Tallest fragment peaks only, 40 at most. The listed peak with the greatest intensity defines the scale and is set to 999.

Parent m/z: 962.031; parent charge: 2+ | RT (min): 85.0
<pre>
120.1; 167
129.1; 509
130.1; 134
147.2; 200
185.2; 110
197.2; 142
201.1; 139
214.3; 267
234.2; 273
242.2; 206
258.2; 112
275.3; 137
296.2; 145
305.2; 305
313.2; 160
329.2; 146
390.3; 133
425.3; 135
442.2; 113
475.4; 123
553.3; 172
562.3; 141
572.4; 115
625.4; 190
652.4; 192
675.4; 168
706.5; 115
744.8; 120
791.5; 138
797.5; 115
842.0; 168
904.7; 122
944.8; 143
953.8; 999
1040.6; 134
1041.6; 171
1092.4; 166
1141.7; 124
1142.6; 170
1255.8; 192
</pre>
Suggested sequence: QLAEQVLTHLDLSGIASK
Confidence: 99%
Alternative assignments: n/a
Molecular formula: C84H143N23O28
Theoretical neutral mass: 1922.0473 Da
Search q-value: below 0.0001
Observed mass: 1922.047 Da
Stretches of unproven order: Q1-L2, Q5-L7, H9-D11, G14-I15
Peak labels:
129.1	y1-18
147.2	y1
214.3	a2
234.2	y2
242.2	b2
296.2	b3-17
305.2	y3
313.2	b3
425.3	b4-17
442.2	b4
475.4	y5
553.3	b5-17
562.3	y6
652.4	b6-17
675.4	y7
1040.6	y10
1141.7	y11

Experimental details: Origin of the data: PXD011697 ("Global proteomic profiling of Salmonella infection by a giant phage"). This one is from Salmonella phage SPN3US. Conditions of this sample: material: cells; medium: M9CA medium with glucose. For digestion, trypsin was used. Acquired on Orbitrap Fusion Lumos. MS2 resolution: low (0.5 m/z tolerance).